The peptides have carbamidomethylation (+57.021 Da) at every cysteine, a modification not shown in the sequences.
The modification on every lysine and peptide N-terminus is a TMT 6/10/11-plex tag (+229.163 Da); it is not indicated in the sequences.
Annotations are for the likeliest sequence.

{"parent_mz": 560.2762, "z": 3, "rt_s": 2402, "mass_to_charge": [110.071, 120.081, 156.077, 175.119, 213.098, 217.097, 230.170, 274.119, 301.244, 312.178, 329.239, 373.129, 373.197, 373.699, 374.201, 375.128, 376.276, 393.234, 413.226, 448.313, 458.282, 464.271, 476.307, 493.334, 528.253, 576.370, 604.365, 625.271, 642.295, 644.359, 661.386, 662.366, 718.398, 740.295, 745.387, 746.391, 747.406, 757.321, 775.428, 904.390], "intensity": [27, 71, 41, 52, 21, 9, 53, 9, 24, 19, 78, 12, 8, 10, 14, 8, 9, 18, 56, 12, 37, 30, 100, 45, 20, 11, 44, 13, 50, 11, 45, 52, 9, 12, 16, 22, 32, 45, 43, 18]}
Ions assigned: 110.071: immonium H; 120.081: immonium F; 175.119: y(1); 230.170: tag ion; 301.244: a(1); 312.178: y(2); 329.239: b(1); 413.226: y(3); 448.313: a(2); 476.307: b(2); 528.253: y(4); 576.370: a(3); 604.365: b(3); 625.271: y(5)-NH3; 642.295: y(5); 644.359: b(4)-NH3; 661.386: b(4); 740.295: y(6)-NH3; 757.321: y(6); 775.428: b(5); 904.390: y(7)
Proposed sequence: VFQGNFDNDTHR
Probability correct: 99%
Modifications: only the fixed ones
Molecular formula: C70[13C]4H108N21[15N]O23
Theoretical neutral mass: 1677.8062 Da
Mass error: +0.3 ppm
Intensity explained: 67%
Backbone bonds with an ion: 11 of 11
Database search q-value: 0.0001
Precursor neutral mass: 1677.807 Da
Residues whose order the peaks leave open: none

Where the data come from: Organisms in this study: Homo sapiens and Mus musculus. Experimental condition: method: TMT isobaric labelling, high pH reversed-phase fractionation, nanoLC-MS/MS DDA; fraction: fraction 11. The proteins had been digested by trypsin. These are HCD spectra.